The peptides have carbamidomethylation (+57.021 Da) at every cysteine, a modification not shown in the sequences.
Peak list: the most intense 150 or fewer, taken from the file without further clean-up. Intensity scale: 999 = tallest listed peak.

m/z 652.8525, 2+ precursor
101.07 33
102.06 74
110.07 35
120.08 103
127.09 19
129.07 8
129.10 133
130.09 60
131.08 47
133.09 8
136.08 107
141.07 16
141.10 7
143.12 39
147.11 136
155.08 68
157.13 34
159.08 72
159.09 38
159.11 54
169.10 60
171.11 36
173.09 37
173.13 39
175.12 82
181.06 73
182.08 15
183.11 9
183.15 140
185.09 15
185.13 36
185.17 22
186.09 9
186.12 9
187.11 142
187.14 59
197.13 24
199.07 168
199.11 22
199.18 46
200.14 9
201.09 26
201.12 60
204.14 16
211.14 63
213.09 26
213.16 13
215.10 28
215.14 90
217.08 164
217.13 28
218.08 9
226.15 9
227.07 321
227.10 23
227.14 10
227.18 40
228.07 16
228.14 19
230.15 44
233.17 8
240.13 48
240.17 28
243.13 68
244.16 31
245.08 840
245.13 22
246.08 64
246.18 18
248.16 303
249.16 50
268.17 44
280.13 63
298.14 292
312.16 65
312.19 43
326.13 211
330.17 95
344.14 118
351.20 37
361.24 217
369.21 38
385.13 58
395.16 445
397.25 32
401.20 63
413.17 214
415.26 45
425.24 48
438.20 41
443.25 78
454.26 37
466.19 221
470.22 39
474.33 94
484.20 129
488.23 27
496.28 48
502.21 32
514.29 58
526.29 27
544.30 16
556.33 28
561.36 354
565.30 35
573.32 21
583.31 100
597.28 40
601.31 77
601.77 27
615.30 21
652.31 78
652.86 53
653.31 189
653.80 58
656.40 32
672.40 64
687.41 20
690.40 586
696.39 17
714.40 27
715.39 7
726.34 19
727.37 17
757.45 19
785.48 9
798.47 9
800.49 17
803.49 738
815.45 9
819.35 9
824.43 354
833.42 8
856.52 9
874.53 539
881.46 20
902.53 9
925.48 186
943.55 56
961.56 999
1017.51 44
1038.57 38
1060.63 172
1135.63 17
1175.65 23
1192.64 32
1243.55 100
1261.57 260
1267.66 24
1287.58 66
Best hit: EDVSALESLITK, secure, 99%
Modifications: none | Formula: C56H97N13O22 | Precursor mass error: +2.6 ppm | Intensity explained: 61% | Protein's organism: Sordaria macrospora | Neutral mass: 1303.690 Da
What each peak is:
- a1, 102.06
- y1-H2O, 129.10
- y1-NH3, 130.09
- internal SA-CO, 131.08
- internal SA-H2O, 141.07
- y1, 147.11
- internal AL-CO, 157.13
- internal SA, 159.08
- internal VS-CO, 159.11
- internal VS-H2O, 169.10
- internal SL-CO, 173.13
- internal SL-H2O, 183.11
- internal AL, 185.13
- internal VS, 187.11
- internal IT-CO, 187.14
- internal IT-H2O, 197.13
- internal LI-CO, 199.18
- internal SL, 201.12
- internal DV, 215.10
- internal IT, 215.14
- a2, 217.08
- a2 isotope, 218.08
- b2-H2O, 227.07
- internal LI, 227.18
- y2-H2O, 230.15
- internal LE, 243.13
- b2, 245.08
- b2 isotope, 246.08
- y2, 248.16
- y2 isotope, 249.16
- internal LES-H2O, 312.16
- b3-H2O, 326.13
- internal LES, 330.17
- b3, 344.14
- y3, 361.24
- internal SALE, 401.20
- b4-H2O, 413.17
- internal SLIT, 415.26
- internal LESL, 443.25
- y4, 474.33
- b5-H2O, 484.20
- b5, 502.21
- y5, 561.36
- b6-H2O, 597.28
- b6, 615.30
- y6-H2O, 672.40
- y6, 690.40
- y7-H2O, 785.48
- y7, 803.49
- y8-H2O, 856.52
- y8, 874.53
- y9-H2O, 943.55
- y9, 961.56
- y10, 1060.63
- y11, 1175.65

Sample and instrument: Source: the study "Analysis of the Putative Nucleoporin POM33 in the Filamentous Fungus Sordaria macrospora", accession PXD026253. The biological source of the sample is Sordaria macrospora. Experimental condition: material: mycelium; medium: biomalt maize medium (BMM), liquid; time: 3 days growth; extract: anti-TagRFP-T pulldown, in-gel tryptic digest. Enzymatic digestion was performed using trypsin. Mass spectrometer used: Q Exactive HF. Fragments with a clear isotope pattern were recalculated as singly charged ions.